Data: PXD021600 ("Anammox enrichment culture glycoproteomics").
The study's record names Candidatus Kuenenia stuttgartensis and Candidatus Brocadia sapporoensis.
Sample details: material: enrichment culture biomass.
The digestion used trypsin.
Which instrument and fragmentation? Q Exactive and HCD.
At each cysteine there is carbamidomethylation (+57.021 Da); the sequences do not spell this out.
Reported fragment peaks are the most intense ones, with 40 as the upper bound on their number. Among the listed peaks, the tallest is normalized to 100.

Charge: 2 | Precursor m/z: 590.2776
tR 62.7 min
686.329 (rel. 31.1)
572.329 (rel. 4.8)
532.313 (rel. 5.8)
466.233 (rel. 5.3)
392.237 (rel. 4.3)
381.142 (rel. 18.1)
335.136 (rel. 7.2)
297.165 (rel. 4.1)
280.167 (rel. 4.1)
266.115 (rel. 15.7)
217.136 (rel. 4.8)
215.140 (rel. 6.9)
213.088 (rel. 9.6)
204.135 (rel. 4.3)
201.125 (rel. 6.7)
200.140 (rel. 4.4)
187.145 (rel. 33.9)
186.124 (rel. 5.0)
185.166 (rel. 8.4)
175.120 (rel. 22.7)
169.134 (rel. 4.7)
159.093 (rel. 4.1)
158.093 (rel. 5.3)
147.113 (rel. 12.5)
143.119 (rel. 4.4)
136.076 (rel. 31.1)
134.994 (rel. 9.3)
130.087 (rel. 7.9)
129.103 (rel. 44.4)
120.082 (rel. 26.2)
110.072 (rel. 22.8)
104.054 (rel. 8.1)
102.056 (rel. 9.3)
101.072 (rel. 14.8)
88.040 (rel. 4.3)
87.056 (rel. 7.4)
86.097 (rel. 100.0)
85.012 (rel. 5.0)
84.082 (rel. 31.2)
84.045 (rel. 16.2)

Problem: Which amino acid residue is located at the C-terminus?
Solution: Arginine, written R.

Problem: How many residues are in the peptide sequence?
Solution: Length: 10 residues.

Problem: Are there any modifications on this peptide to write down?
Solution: Affirmative: cyclisation to pyroglutamate on the N-terminus.

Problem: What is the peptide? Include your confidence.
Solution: {"(-17.03)-QGPDIGYQYR": "99%"}

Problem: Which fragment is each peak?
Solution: {"a1": 84.05, "imm(L/I)": 86.10, "imm(D)": 88.04, "imm(Q)": 101.07, "imm(Y)": 136.08, "y1-17": 158.09, "y1": 175.12, "int(PD)": 213.09, "b3": 266.12, "b4": 381.14, "y5": 686.33}

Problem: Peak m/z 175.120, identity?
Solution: m/z: 175.120 | Ion: y1 | Description: the last residue (R), charge 1+

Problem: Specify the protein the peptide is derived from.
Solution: Peptide methionine sulfoxide reductase MsrA (msrA_2, A0A2C9CKK3, Kuenenia stuttgartiensis), residues 236 to 245 (not unique: other genes encoding it, 1).

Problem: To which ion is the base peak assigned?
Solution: It is imm(L/I) at m/z 86.097: the immonium ion of leucine or isoleucine.